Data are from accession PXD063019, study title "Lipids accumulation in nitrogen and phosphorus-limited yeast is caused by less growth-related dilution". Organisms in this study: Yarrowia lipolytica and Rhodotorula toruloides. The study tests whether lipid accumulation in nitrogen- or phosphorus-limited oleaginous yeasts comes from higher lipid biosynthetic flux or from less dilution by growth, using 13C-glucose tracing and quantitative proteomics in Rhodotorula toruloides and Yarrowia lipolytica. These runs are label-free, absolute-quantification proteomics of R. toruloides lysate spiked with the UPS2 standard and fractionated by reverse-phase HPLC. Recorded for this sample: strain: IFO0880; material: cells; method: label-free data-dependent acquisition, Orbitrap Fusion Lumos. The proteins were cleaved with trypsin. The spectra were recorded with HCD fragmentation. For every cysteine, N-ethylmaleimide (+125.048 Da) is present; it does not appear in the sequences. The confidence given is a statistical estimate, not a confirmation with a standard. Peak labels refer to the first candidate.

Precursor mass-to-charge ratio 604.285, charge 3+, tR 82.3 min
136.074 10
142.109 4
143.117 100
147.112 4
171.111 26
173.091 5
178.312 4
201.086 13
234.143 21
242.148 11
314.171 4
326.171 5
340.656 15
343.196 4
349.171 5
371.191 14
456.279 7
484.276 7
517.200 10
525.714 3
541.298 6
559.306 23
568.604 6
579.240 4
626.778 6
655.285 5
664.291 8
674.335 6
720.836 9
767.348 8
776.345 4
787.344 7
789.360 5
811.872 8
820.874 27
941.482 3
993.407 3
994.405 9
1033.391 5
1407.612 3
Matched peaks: a2 143.117, y15++ 820.874, b2 171.111, y5 559.306, y2 234.143, b4 371.191, int(AE) 201.086, b3 242.148, imm Y 136.074, y9 994.405, y13++ 720.836, y12++ 664.291, y15-H2O++ 811.872, b5 484.276, a5 456.279, b6 541.298, y11-H2O++ 626.778, int(AE-CO) 173.091, y3 349.171, int(PLD) 326.171, y12-H2O++ 655.285, y1 147.112, int(IAE) 314.171, y14-H2O++ 776.345, y10++ 579.240, a4 343.196
Candidate: GIAELGIYPAVDPLDSK with an iron(III) ion in place of three protons (+52.911 Da) (unlocalised) 90%
Precursor neutral mass: 1809.833 Da